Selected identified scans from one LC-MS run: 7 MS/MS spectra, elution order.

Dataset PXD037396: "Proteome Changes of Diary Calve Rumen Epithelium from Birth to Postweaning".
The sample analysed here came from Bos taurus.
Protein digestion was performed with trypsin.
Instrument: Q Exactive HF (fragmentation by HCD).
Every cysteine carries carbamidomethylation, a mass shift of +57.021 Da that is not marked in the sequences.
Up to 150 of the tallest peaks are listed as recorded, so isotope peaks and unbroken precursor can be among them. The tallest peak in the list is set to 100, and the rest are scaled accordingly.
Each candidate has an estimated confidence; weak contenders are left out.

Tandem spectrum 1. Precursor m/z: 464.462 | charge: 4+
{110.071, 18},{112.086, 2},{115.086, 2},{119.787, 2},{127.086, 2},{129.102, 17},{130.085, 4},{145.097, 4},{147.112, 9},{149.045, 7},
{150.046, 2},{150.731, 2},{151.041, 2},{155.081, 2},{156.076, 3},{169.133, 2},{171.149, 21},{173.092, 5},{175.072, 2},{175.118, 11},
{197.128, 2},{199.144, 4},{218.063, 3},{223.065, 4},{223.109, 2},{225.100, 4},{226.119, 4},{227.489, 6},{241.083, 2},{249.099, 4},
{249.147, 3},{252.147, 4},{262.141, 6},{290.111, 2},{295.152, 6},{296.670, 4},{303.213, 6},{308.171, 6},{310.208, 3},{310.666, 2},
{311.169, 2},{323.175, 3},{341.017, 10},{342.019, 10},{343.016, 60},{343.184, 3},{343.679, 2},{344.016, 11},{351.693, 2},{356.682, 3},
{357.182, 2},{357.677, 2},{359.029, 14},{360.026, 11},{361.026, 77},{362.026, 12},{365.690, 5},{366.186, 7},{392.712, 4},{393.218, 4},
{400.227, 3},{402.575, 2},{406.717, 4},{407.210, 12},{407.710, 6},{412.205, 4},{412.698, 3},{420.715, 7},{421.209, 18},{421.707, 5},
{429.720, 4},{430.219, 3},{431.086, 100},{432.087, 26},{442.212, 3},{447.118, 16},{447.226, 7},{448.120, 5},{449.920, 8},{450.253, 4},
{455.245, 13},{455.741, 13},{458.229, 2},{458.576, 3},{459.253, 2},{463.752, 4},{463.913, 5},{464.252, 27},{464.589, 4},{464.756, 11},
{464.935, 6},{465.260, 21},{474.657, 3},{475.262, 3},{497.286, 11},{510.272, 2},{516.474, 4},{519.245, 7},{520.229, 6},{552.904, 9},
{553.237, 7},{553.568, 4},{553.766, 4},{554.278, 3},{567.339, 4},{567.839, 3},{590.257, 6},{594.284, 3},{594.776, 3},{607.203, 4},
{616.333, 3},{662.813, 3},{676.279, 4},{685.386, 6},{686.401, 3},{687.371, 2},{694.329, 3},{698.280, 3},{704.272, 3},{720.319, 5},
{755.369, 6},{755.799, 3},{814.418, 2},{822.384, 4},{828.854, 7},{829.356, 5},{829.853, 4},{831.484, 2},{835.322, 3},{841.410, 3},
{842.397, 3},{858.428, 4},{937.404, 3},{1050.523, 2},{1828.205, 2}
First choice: VVGCDHHLDSSKEEDK (probable, 90%)
Ions assigned: 110.071 (imm. H) | 129.102 (y1-H2O) | 130.085 (y1-NH3) | 147.112 (y1) | 171.149 (a2) | 199.144 (b2) | 262.141 (y2) | 442.212 (y11 3+) | 520.229 (y4) | 552.904 (y14 3+) | 553.237 (y14 3+ isotope) | 553.568 (y14 3+ 2nd isotope) | 594.284 (y10 2+) | 662.813 (y11 2+) | 720.319 (y12 2+) | 822.384 (y7) | 828.854 (y14 2+) | 829.356 (y14 2+ isotope) | 829.853 (y14 2+ 2nd isotope) | 937.404 (y8)

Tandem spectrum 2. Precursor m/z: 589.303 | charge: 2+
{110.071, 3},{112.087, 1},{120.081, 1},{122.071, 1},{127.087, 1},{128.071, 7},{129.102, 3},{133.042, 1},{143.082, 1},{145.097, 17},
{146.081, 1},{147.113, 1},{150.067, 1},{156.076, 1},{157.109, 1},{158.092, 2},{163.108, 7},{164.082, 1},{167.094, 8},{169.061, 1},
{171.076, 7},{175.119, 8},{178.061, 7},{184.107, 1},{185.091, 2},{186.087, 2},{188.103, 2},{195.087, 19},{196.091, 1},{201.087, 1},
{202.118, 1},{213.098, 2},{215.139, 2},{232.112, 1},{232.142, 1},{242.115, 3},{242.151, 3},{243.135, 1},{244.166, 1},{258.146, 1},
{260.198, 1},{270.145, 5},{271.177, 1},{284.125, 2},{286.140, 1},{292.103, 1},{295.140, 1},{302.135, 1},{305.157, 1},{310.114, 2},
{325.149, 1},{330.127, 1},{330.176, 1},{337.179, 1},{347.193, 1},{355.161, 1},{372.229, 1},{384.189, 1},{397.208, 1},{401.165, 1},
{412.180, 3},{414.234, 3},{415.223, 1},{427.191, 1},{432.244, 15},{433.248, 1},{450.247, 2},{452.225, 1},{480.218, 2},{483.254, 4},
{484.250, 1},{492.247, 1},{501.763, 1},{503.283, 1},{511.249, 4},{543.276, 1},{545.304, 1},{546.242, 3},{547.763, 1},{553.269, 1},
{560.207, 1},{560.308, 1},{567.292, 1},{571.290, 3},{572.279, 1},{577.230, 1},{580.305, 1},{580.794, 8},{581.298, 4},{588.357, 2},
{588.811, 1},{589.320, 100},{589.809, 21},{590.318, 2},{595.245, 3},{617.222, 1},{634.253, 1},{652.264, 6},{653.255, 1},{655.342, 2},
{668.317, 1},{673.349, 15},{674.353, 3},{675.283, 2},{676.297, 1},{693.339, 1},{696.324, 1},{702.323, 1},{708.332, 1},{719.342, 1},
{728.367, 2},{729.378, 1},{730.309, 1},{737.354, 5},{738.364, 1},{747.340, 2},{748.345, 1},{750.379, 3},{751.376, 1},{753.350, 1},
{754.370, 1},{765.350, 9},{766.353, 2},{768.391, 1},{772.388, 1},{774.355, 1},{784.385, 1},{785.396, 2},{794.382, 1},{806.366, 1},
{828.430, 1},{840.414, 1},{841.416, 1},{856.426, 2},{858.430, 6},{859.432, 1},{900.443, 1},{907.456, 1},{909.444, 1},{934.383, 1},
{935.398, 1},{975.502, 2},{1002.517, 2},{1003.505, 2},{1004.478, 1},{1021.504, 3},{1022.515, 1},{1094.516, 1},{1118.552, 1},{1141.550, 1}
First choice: RNLTNEGAFR (probable, 90%)
Ions assigned: 112.087 (imm. R-NH3) | 120.081 (imm. F) | 157.109 (y1-H2O) | 158.092 (y1-NH3) | 175.119 (y1) | 305.157 (y2-NH3) | 384.189 (b7-H2O 2+) | 450.247 (y4) | 511.249 (y9 2+) | 580.305 (parent-H2O 2+) | 580.794 (parent-NH3 2+) | 581.298 (parent-NH3 2+ isotope) | 676.297 (y6-NH3) | 693.339 (y6) | 728.367 (b6) | 785.396 (b7) | 794.382 (y7) | 828.430 (a8) | 856.426 (b8) | 907.456 (y8) | 975.502 (a9) | 1003.505 (b9) | 1004.478 (y9-NH3) | 1021.504 (y9) | 1022.515 (y9 isotope)
Probable co-eluting peptide: LECVEPNCR/2 at m/z 588.76, with 243.135 (b2) | 546.242 (y4) | 675.283 (y5) | 774.355 (y6) | 934.383 (y7)

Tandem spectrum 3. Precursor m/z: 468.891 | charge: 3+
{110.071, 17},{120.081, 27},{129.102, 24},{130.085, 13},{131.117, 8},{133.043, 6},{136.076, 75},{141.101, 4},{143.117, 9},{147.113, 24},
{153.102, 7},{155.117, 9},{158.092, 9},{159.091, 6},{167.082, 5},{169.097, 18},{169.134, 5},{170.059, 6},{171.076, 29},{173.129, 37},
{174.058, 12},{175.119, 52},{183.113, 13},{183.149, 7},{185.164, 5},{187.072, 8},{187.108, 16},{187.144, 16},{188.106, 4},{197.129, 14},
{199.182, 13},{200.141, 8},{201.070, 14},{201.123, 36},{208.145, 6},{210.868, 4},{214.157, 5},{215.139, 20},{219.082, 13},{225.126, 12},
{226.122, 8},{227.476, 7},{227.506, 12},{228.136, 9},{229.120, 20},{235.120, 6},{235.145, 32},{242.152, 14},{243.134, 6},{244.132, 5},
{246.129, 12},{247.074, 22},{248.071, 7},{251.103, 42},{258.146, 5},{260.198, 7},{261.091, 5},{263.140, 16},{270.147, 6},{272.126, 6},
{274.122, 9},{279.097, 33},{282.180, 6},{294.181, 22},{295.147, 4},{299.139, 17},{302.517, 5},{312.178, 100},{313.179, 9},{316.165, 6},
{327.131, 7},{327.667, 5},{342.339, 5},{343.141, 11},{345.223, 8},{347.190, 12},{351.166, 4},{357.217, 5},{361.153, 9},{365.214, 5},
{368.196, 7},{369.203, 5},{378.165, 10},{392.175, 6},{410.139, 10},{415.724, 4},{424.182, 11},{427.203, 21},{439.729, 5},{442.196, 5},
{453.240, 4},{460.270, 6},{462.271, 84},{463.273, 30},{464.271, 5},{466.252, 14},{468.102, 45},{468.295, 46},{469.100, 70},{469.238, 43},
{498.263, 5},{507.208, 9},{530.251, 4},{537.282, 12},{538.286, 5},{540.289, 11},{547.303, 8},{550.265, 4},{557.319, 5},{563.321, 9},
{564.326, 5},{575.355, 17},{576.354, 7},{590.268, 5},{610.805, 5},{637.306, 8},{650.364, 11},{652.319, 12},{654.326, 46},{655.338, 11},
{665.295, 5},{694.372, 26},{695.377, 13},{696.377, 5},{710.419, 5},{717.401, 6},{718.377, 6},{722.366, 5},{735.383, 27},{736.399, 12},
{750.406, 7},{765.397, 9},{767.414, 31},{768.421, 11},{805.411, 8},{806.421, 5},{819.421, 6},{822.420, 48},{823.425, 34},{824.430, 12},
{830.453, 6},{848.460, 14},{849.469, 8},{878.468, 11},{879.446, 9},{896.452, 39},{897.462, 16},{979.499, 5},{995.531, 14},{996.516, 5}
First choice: MDYVEINIDHR (secure, 99%)
Ions assigned: 110.071 (imm. H) | 136.076 (imm. Y) | 158.092 (y1-NH3) | 175.119 (y1) | 219.082 (a2) | 247.074 (b2) | 295.147 (y2-NH3) | 312.178 (y2) | 313.179 (y2 isotope) | 327.667 (y5 2+) | 378.165 (internal DYV) | 410.139 (b3) | 427.203 (y3) | 439.729 (y7-H2O 2+) | 498.263 (y8 2+) | 507.208 (internal DYVE) | 540.289 (y4) | 637.306 (y10 2+) | 654.326 (y5) | 767.414 (y6) | 768.421 (y6 isotope) | 896.452 (y7) | 897.462 (y7 isotope) | 995.531 (y8)

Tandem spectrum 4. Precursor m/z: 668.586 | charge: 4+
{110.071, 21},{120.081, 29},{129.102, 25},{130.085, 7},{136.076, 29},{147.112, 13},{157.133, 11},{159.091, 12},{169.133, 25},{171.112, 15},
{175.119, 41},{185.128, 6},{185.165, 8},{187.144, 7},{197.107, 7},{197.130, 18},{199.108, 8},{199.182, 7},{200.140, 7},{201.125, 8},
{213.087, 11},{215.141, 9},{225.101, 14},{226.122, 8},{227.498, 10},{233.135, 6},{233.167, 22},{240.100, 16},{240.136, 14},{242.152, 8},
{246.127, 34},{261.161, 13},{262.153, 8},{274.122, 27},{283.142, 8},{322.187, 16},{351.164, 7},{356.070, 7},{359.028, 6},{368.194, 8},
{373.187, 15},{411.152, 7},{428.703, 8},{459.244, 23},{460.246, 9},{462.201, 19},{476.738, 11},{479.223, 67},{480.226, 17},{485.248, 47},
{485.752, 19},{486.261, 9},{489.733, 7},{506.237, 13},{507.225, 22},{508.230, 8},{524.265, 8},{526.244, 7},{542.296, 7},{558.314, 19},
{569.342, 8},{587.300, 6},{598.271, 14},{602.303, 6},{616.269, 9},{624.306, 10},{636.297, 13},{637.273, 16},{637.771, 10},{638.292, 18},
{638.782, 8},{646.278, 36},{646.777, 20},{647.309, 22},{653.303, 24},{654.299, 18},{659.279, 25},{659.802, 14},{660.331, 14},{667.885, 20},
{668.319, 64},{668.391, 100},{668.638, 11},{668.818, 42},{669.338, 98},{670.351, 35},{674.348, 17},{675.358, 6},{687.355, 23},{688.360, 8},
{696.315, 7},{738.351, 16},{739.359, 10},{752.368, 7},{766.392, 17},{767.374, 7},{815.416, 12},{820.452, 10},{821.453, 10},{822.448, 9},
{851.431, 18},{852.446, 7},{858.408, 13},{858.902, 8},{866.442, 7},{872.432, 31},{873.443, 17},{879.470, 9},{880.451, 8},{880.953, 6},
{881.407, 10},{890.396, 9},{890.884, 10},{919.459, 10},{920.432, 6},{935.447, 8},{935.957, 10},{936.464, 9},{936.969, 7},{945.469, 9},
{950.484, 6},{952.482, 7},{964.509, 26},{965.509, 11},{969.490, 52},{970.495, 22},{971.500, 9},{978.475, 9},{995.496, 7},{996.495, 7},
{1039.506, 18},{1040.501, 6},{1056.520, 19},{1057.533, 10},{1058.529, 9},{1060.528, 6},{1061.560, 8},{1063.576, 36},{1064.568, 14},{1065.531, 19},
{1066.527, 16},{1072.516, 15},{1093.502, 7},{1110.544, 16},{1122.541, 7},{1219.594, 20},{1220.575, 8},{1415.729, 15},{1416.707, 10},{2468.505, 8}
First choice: [-17.0265]-QQNGIFIQTDKPVYSPGQEVHFR (secure, 99%)
Ions assigned: 110.071 (imm. H) | 120.081 (imm. F) | 136.076 (imm. Y) | 175.119 (y1) | 240.100 (b2) | 283.142 (internal PGQ) | 322.187 (y2) | 459.244 (y3) | 460.246 (y3 isotope) | 476.738 (y8-NH3 2+) | 485.248 (y8 2+) | 485.752 (y8 2+ isotope) | 506.237 (b5-H2O) | 558.314 (y4) | 587.300 (y15 3+) | 653.303 (b6-H2O) | 687.355 (y5) | 688.360 (y5 isotope) | 766.392 (b7-H2O) | 767.374 (b7-NH3) | 815.416 (y6) | 872.432 (y7) | 873.443 (y7 isotope) | 935.957 (y16-NH3 2+) | 936.464 (y16-NH3 2+ isotope) | 936.969 (y16-NH3 2+ 2nd isotope) | 969.490 (y8) | 970.495 (y8 isotope) | 971.500 (y8 2nd isotope) | 995.496 (b9-H2O) | 996.495 (b9-H2O isotope) | 1056.520 (y9) | 1065.531 (y18-H2O 2+) | 1219.594 (y10)

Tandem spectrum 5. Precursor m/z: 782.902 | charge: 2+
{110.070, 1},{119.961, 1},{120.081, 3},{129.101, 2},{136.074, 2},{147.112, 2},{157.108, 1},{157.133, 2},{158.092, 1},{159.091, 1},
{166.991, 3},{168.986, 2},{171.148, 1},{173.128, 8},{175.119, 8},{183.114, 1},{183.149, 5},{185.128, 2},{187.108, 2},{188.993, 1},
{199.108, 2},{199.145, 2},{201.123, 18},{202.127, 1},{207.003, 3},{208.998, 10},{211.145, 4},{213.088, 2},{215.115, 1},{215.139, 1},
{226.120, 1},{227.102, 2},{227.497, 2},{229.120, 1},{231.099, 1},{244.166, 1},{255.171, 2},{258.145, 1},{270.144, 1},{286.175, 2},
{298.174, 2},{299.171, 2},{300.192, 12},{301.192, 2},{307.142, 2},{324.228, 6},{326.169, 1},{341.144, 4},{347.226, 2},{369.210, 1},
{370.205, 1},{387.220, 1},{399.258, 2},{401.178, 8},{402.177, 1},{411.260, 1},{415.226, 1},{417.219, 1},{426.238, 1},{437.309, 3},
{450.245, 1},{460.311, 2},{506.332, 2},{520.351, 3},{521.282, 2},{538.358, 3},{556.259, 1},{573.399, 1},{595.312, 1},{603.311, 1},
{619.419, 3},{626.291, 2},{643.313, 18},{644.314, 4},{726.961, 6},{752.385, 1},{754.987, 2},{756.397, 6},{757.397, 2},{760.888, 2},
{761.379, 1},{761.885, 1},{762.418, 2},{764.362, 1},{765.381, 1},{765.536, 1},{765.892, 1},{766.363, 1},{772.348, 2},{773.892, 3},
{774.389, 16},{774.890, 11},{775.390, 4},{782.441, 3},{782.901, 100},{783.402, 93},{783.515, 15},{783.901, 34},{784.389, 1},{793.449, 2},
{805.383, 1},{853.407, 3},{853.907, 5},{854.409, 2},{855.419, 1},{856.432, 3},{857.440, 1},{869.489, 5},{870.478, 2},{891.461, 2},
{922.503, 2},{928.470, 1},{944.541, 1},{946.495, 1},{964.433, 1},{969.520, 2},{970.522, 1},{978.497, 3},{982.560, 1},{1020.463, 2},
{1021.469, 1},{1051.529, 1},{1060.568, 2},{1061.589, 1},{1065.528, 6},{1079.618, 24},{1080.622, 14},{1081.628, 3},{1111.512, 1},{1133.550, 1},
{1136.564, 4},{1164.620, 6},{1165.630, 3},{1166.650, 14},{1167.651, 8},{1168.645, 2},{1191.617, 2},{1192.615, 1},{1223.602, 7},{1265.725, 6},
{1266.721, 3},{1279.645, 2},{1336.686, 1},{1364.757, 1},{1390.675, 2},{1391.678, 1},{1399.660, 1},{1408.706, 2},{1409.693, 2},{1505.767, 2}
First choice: REDLEETFISLGR (secure, 99%)
Ions assigned: 120.081 (imm. F) | 157.108 (y1-H2O) | 158.092 (y1-NH3) | 175.119 (y1) | 215.115 (y2-NH3) | 258.145 (internal SLG) | 401.178 (b3) | 402.177 (b3 isotope) | 415.226 (y4-NH3) | 643.313 (b5) | 644.314 (b5 isotope) | 772.348 (b6) | 773.892 (parent-H2O 2+) | 774.389 (parent-NH3 2+) | 774.890 (parent-NH3 2+ isotope) | 775.390 (parent-NH3 2+ 2nd isotope) | 782.901 (parent 2+) | 783.402 (parent 2+ isotope) | 783.901 (parent 2+ 2nd isotope) | 793.449 (y7) | 922.503 (y8) | 1020.463 (b8) | 1021.469 (b8 isotope) | 1051.529 (y9) | 1133.550 (b9) | 1164.620 (y10) | 1165.630 (y10 isotope) | 1279.645 (y11) | 1390.675 (b12) | 1391.678 (b12 isotope) | 1408.706 (y12)
Probable co-eluting peptide: SIVVSPILIPENQR/2 at m/z 782.96, with 201.123 (b2) | 300.192 (b3) | 399.258 (b4) | 417.219 (y3) | 756.397 (y6) | 869.489 (y7) | 1079.618 (y9) | 1166.650 (y10) | 1265.725 (y11)

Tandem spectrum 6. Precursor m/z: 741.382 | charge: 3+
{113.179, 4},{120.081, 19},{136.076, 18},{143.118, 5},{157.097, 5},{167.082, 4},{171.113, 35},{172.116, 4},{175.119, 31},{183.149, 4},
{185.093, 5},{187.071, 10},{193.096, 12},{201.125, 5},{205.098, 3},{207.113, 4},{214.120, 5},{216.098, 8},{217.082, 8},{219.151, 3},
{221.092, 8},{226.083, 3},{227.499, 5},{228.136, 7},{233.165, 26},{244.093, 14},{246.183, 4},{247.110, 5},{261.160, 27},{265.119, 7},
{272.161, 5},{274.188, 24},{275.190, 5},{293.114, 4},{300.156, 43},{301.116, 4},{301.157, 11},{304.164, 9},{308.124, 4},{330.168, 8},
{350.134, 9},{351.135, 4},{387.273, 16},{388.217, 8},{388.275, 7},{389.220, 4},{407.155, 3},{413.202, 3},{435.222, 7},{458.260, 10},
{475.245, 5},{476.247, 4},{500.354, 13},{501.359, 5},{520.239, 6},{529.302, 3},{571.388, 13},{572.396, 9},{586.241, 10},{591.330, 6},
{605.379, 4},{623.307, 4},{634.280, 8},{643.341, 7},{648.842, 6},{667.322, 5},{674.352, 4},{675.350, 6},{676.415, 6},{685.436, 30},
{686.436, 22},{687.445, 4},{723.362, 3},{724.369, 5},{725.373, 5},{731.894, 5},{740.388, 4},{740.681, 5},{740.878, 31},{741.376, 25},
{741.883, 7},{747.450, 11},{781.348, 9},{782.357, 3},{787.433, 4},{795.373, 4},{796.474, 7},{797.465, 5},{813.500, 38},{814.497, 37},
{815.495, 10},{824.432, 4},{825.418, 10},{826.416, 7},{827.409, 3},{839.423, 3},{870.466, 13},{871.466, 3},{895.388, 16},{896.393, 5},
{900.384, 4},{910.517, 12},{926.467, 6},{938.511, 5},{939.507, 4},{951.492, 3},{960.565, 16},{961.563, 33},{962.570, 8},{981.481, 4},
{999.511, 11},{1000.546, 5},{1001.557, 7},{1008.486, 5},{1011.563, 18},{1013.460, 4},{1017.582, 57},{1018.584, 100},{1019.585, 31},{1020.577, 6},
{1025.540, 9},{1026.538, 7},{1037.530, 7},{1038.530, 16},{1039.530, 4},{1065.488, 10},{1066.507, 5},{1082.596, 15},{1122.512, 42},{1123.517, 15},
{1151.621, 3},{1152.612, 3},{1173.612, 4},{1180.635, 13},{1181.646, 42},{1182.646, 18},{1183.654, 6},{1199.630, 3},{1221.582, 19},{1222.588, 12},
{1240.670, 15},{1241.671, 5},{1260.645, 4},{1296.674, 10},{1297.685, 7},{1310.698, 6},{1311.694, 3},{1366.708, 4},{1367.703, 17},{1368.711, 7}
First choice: VDGGGAEVQLPSLEGGLNAPDVK (probable, 90%)
Ions assigned: 246.183 (y2) | 458.260 (y4) | 529.302 (y5) | 586.241 (b7) | 643.341 (y6) | 648.842 (y13 2+) | 741.376 (parent 3+) | 870.466 (y9) | 871.466 (y9 isotope) | 926.467 (b10) | 999.511 (y10) | 1199.630 (y12) | 1296.674 (y13) | 1297.685 (y13 isotope)
Probable co-eluting peptide: LGEYGFQNALIVR/2 at m/z 740.40, with 171.113 (b2) | 175.119 (y1) | 274.188 (y2) | 300.156 (b3) | 387.273 (y3) | 500.354 (y4) | 520.239 (b5) | 571.388 (y5) | 685.436 (y6) | 960.565 (y8) | 1017.582 (y9) | 1366.708 (y12)

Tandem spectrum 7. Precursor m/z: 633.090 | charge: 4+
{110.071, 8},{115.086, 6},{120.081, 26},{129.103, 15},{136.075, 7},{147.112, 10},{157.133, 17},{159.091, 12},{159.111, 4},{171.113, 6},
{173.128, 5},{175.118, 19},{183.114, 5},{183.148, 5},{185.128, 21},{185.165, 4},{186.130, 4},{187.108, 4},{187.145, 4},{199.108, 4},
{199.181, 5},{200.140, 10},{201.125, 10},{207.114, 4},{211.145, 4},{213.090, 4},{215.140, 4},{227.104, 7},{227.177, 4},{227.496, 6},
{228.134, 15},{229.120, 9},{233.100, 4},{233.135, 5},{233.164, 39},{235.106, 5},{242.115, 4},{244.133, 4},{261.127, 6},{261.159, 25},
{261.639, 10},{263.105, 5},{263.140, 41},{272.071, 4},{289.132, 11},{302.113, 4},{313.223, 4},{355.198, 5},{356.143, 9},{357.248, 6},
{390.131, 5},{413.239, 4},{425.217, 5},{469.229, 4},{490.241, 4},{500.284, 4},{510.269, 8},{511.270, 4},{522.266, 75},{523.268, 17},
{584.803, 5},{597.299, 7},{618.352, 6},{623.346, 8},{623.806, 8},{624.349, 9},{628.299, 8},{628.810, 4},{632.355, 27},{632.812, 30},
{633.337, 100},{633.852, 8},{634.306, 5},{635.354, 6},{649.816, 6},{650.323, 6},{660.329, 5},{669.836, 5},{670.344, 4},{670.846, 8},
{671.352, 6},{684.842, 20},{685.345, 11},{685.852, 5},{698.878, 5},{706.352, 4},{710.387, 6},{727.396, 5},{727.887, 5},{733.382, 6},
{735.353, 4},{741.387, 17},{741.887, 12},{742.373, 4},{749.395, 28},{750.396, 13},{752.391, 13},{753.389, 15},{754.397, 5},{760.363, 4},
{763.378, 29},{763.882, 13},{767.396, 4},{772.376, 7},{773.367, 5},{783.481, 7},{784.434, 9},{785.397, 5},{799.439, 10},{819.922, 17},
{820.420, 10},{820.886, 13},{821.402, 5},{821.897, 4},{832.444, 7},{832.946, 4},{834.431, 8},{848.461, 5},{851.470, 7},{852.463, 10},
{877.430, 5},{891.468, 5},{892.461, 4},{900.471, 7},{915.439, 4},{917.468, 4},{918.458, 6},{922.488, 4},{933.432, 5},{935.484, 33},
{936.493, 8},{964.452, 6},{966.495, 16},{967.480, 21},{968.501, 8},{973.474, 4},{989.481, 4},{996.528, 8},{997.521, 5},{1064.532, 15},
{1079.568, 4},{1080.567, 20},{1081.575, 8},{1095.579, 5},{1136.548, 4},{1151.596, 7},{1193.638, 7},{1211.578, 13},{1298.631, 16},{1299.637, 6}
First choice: KCPSADLKPEEILISVNIPYSR (secure, 99%)
Ions assigned: 136.075 (imm. Y) | 175.118 (y1) | 261.639 (y4 2+) | 289.132 (b2) | 355.198 (internal KPE) | 356.143 (internal PEE) | 425.217 (y3) | 469.229 (internal PEEI) | 522.266 (y4) | 523.268 (y4 isotope) | 624.349 (y16 3+) | 628.299 (b11 2+) | 635.354 (y5) | 684.842 (b12 2+) | 685.345 (b12 2+ isotope) | 685.852 (b12 2+ 2nd isotope) | 741.387 (b13 2+) | 741.887 (b13 2+ isotope) | 749.395 (y6) | 750.396 (y6 isotope) | 772.376 (b7) | 832.444 (b15-H2O 2+) | 832.946 (b15-H2O 2+ isotope) | 848.461 (y7) | 900.471 (b8) | 917.468 (y8-H2O) | 918.458 (y8-NH3) | 935.484 (y8) | 936.493 (y8 isotope)